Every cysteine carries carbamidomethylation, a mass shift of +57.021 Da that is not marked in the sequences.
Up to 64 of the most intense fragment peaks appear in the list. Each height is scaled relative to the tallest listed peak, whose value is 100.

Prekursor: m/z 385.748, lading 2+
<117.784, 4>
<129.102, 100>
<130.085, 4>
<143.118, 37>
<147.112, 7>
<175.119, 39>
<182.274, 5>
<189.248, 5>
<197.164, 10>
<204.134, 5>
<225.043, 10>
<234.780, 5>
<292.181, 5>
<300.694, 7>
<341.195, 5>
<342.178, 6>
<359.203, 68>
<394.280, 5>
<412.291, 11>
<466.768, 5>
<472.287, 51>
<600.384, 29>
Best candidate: GLKLPSR - fair, 75% / another sequence or form - speculative, 25%
Measured neutral mass: 769.481 Da
Interpreted peaks:
- 175.119: y(1) +R
- 359.203: y(3) +PS
- 472.287: y(4) +L
- 600.384: y(5) +K
- 300.694: y(5)++
- 412.291: b(4)
- 341.195: y(3)-H2O
- 342.178: y(3)-NH3
- 292.181: y(5)-NH3++
- 394.280: b(4)-H2O
- 143.118: a(2)

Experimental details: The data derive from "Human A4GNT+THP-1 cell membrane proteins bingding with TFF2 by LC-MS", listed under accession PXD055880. Species: Homo sapiens. The study sought membrane proteins of THP-1 cells that bind TFF2, comparing control cells with cells expressing A4GNT. Cells were incubated with Flag-tagged TFF2, and bound proteins were pulled down with Flag beads and separated by SDS-PAGE. A differential silver-stained band was excised and identified by LC-MS. Co-immunoprecipitation with Flag beads after TFF2-3xFlag incubation; SDS-PAGE, silver staining, band excision, destaining, in-gel enzymatic digestion, desalting; capillary HPLC and Q Exactive HF analysis. Recorded for this sample: strain: THP-1; treatment: pull-down with TFF2-3xFlag bait; extract: Flag co-immunoprecipitation, excised SDS-PAGE band. Protease for the digest: trypsin. Spectra were acquired by HCD fragmentation; the instrument was Q Exactive HF.